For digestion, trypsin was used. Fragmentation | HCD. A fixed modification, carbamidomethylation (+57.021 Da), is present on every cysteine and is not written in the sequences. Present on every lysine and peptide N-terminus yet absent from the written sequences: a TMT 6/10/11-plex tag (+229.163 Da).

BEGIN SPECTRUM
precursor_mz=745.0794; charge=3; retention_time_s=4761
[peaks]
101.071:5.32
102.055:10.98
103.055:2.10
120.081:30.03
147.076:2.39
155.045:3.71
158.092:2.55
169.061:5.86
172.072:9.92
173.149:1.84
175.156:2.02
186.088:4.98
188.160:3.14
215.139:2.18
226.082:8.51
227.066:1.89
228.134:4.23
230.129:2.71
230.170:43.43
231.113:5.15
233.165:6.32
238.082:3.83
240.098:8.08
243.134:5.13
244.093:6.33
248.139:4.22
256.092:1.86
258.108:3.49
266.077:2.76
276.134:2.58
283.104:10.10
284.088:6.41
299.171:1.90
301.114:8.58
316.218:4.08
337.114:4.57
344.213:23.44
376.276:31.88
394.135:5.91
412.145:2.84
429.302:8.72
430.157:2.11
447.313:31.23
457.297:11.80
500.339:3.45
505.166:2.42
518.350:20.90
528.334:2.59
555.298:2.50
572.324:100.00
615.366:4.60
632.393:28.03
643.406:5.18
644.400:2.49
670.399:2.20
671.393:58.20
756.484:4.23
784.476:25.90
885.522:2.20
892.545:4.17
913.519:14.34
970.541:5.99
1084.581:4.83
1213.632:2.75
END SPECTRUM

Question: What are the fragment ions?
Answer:
376.276	y1
447.313	y2
518.350	y3
632.393	y4
892.545	y6
344.213	b1
457.297	b2
572.324	b3
671.393	b4
784.476	b5
913.519	b6
970.541	b7
1084.581	b8
1213.632	b9
500.339	y3-H2O
615.366	y4-NH3
555.298	b3-NH3
316.218	a1
429.302	a2
756.484	a5
885.522	a6
158.092	int NA-CO
172.072	int GN
186.088	int NA
215.139	int LE-CO
226.082	int NE-H2O
228.134	int IN
240.098	int EQ-H2O
243.134	int LE
244.093	int NE
248.139	int QF-CO
258.108	int EQ
276.134	int QF
283.104	int EGN-H2O
299.171	int INA
301.114	int EGN
430.157	int EGNE
101.071	imm(Q)
102.055	imm(E)
120.081	imm(F)
230.170	intact tag

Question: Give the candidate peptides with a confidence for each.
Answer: {"NIDVLEGNEQFINAAK": "firm"}

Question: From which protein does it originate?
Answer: Trypsin (P00761, Sus scrofa), residues 62 to 77.

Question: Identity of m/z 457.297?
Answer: The signal at m/z 457.297 corresponds to b2, namely the first 2 residues (NI), charge 1+.

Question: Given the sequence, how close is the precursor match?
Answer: The computed m/z is 745.0791; the error is therefore +0.3 ppm.